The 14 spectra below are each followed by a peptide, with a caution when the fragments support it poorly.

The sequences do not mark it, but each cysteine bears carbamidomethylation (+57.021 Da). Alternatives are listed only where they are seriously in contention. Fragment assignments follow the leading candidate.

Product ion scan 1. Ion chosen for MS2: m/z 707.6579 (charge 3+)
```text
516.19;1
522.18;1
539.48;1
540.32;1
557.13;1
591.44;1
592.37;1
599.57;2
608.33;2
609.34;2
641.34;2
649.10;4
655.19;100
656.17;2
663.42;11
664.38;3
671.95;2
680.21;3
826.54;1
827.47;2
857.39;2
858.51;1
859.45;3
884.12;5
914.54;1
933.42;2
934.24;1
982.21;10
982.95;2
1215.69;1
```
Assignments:
649.10,y17-H2O³⁺
655.19,y17³⁺
857.39,y7
858.51,y7 13C
884.12,y15²⁺
982.21,y17²⁺
Suggested sequence: SAPVDDDGWTYGPDFHTLK
Chance of being right: 90%
Elemental formula: C96H133N23O32
Share of listed intensity explained: 71%
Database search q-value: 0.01

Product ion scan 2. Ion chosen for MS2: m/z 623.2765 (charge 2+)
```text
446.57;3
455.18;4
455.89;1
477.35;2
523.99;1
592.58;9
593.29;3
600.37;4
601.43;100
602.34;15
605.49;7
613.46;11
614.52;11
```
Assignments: no assignments
Suggested sequence: not identified

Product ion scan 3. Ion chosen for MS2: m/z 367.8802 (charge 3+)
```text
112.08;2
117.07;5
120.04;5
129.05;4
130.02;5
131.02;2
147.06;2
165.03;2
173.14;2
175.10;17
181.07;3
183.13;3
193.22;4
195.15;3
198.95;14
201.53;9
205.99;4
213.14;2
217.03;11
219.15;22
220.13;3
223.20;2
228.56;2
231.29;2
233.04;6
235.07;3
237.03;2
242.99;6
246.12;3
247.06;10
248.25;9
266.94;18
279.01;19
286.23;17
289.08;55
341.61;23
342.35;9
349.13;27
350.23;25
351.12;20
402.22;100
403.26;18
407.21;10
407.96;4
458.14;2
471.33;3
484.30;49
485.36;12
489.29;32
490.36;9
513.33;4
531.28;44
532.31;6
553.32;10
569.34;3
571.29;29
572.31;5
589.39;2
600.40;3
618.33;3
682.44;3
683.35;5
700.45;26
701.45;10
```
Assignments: no assignments
Suggested sequence: unassigned

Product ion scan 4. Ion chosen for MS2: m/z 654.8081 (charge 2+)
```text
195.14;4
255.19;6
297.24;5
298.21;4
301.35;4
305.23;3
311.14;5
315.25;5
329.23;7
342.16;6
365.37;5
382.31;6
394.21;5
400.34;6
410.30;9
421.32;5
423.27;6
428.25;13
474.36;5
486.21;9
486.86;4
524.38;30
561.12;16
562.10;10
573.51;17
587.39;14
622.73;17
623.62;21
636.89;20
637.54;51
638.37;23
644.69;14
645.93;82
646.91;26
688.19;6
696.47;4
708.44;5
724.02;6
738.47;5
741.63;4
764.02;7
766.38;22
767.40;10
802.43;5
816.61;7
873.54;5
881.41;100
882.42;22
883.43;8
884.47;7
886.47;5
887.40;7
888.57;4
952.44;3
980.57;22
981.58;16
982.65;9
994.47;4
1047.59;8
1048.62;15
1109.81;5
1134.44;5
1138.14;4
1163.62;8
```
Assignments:
301.35,a4
311.14,b4-H2O
329.23,b4
400.34,a5
410.30,b5-H2O
421.32,y3
428.25,b5
645.93,precursor-H2O²⁺
766.38,y6
767.40,y6 13C
881.41,y7
882.42,y7 13C
980.57,y8
981.58,y8 13C
1134.44,b11
Suggested sequence: LGGTVDDTEM(ox)VR
Chance of being right: 80%

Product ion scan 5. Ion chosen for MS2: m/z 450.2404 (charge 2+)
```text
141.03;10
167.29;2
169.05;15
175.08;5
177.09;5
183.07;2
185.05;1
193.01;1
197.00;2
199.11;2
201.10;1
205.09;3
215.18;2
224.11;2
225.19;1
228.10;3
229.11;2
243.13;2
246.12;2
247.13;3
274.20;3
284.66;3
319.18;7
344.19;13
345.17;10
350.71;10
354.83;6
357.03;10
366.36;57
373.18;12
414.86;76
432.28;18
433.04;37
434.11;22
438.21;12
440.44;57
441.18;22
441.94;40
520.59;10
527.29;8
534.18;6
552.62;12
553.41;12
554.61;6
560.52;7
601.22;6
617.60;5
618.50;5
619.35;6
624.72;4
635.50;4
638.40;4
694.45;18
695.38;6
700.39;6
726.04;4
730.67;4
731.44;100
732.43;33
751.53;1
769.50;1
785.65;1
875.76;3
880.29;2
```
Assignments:
141.03,a2
169.05,b2
175.08,y1
366.36,y6²⁺
373.18,y3
414.86,y7²⁺
441.18,precursor-H2O²⁺
520.59,y4
527.29,b5
731.44,y6
732.43,y6 13C
Suggested sequence: APPNFPTR
Chance of being right: 70%

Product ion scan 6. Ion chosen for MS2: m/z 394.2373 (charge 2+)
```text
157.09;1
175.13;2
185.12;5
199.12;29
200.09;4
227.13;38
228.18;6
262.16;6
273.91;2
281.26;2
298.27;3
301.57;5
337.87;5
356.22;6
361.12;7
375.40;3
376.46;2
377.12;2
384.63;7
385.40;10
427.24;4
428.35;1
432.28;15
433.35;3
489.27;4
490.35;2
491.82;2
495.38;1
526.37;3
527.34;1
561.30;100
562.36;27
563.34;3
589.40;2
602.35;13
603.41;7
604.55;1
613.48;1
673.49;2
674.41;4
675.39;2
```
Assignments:
175.13,y1
199.12,a2
227.13,b2
262.16,y2
337.87,y6²⁺
356.22,b3
361.12,y3
385.40,precursor-H2O²⁺
427.24,b4
428.35,b4 13C
432.28,y4
433.35,y4 13C
526.37,b5
527.34,b5 13C
561.30,y5
562.36,y5 13C
674.41,y6
675.39,y6 13C
Suggested sequence: LLEAVSR
Chance of being right: 95%
Elemental formula: C34H62N10O11
Share of listed intensity explained: 77%
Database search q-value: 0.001

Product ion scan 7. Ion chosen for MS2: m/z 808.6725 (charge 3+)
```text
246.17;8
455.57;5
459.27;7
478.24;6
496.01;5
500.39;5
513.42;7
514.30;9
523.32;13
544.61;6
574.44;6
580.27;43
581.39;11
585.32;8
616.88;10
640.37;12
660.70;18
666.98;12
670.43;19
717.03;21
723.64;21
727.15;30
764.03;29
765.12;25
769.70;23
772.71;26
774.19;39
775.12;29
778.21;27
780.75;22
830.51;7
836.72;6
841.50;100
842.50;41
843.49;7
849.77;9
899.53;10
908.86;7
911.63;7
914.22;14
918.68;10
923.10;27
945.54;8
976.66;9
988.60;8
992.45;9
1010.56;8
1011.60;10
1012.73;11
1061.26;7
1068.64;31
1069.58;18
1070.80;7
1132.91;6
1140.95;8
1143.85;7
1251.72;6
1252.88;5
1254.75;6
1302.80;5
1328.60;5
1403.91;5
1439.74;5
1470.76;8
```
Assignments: no assignments
Suggested sequence: unassigned

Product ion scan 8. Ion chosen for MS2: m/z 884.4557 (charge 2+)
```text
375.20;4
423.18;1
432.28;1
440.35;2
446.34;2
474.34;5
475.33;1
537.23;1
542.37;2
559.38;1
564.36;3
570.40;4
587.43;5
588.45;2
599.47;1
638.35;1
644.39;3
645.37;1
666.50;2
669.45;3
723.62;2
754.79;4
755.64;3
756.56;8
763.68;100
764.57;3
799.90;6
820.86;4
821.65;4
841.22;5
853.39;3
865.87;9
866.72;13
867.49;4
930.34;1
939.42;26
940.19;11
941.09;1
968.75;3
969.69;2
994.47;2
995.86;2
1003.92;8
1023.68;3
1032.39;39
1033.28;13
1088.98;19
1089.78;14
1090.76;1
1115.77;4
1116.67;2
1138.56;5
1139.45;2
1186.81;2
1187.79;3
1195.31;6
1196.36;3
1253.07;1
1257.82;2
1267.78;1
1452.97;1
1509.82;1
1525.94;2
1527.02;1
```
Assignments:
564.36,b6-H2O
763.68,y14²⁺
968.75,y8
969.69,y8 13C
1115.77,y9
1116.67,y9 13C
1186.81,y10
1257.82,y11
1525.94,y14
1527.02,y14 13C
Suggested sequence: EIPGNAAM(ox)FGVYELLK
Chance of being right: 45%

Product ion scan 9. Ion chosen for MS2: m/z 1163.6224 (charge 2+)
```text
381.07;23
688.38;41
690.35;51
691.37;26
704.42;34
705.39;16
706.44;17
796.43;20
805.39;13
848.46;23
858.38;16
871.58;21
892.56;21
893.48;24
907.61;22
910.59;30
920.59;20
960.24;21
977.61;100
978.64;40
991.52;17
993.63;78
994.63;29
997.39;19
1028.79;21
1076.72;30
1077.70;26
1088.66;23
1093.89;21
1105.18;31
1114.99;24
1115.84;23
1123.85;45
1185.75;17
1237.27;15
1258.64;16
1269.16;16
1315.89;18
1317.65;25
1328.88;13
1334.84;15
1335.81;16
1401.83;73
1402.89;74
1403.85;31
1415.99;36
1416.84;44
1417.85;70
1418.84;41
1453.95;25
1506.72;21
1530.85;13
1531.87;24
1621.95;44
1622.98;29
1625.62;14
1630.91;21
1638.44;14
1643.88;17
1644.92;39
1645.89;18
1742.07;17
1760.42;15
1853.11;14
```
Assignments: no assignments
Suggested sequence: no peptide assigned

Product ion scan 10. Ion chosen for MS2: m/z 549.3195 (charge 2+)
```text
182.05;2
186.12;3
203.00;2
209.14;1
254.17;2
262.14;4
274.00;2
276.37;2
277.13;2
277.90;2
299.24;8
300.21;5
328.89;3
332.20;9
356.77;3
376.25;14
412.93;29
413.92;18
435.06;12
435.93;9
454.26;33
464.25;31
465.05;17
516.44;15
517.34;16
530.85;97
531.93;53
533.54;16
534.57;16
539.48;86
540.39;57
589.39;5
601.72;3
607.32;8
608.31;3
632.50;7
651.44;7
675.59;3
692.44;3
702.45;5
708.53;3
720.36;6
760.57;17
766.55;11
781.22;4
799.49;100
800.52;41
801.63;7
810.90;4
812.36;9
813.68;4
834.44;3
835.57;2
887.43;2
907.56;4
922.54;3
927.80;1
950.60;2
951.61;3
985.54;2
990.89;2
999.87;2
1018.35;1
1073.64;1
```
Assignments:
186.12,y2-H2O
299.24,b3
332.20,y4
464.25,y10²⁺
589.39,y7
651.44,b7
702.45,y8
766.55,b8
799.49,y9
800.52,y9 13C
951.61,b11
Suggested sequence: LGKPIAADAGGK
Chance of being right: 90%
Elemental formula: C48H84N14O15
Share of listed intensity explained: 26%
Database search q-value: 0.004

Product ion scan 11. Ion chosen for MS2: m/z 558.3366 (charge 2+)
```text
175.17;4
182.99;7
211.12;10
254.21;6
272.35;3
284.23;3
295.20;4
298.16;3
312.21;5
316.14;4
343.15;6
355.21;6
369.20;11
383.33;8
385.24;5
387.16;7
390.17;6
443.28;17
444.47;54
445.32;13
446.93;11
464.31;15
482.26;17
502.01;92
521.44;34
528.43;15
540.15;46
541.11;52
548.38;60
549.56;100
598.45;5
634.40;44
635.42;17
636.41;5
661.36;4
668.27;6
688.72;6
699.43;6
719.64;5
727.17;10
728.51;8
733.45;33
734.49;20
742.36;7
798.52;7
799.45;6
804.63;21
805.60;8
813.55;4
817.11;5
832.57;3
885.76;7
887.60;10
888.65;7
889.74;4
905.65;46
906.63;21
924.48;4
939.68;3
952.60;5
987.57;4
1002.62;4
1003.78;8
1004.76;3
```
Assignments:
211.12,b2
284.23,a3
312.21,b3
316.14,y3-NH3
355.21,a4
383.33,b4
444.47,y9-H2O²⁺
464.31,b5-H2O
482.26,b5
502.01,y10²⁺
521.44,y5
549.56,precursor-H2O²⁺
634.40,y6
635.42,y6 13C
733.45,y7
734.49,y7 13C
804.63,y8
805.60,y8 13C
887.60,y9-H2O
905.65,y9
906.63,y9 13C
1002.62,y10
Suggested sequence: LPTAVLSTSVK
Chance of being right: 90%
Elemental formula: C50H90N12O16
Share of listed intensity explained: 58%
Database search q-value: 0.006

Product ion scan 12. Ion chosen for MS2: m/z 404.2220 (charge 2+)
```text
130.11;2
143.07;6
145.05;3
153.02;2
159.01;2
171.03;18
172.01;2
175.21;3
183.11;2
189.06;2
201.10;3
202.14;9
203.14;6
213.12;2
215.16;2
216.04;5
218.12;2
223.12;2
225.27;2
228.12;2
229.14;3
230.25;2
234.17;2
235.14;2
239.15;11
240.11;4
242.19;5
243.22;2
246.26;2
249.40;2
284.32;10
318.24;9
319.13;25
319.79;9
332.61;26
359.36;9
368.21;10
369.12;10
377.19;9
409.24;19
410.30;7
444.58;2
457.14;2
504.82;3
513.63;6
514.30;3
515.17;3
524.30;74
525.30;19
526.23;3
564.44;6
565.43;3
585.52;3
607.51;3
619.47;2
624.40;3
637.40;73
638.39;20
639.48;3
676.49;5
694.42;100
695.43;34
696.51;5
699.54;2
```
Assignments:
171.03,b2
175.21,y1
284.32,b3
319.13,y5²⁺
409.24,y3
410.30,y3 13C
524.30,y4
525.30,y4 13C
619.47,y5-H2O
637.40,y5
638.39,y5 13C
676.49,y6-H2O
694.42,y6
695.43,y6 13C
Suggested sequence: IGLDSFR
Chance of being right: 85%
Elemental formula: C36H58N10O11
Share of listed intensity explained: 65%
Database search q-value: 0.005

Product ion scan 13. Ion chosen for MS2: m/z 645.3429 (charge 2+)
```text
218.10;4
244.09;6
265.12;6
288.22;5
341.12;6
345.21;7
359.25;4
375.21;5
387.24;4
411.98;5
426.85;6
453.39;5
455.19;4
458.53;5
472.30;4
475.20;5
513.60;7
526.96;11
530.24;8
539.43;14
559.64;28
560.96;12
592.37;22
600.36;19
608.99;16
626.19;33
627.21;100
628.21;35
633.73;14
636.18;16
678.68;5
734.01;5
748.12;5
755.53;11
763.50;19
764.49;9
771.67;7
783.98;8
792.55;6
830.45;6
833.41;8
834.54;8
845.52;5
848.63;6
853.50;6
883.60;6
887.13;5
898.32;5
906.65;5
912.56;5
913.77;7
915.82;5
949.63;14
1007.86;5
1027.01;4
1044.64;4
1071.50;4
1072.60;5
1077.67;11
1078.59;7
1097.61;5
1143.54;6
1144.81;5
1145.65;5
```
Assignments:
539.43,y9²⁺
755.53,b7
763.50,y6
764.49,y6 13C
883.60,b8
949.63,y8
1077.67,y9
1078.59,y9 13C
1143.54,b10
Suggested sequence: LVQDALDQLM(ox)K
Chance of being right: 75%

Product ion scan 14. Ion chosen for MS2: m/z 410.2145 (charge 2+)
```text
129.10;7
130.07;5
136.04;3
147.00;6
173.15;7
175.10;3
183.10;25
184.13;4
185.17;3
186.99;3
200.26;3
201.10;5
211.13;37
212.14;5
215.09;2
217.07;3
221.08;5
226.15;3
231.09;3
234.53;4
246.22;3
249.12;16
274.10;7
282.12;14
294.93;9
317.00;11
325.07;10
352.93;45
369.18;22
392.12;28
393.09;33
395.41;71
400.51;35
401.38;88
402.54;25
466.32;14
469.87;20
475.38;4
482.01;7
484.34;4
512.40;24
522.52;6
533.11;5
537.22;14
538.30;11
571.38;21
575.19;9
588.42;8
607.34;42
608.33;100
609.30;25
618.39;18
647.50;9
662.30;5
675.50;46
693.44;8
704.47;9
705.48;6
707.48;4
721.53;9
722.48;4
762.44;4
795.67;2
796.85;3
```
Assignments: no assignments
Suggested sequence: unknown

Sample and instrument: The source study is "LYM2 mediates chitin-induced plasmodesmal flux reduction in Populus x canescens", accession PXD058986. This one is from Populus tremula x Populus alba. The study asks whether poplar LYM2 paralogs and PcLYM2-2 splice variants are made as proteins and bind chitin. Leaf protein extracts of soil-grown grey poplar were enriched on chitin magnetic beads, and the pull-downs were separated by SDS-PAGE, digested in-gel and analysed by LC-MS/MS; there is no control group. Cleavage enzyme: trypsin. The instrument in this experiment was LTQ Orbitrap Velos. Fragment m/z values are accurate only to about 0.5.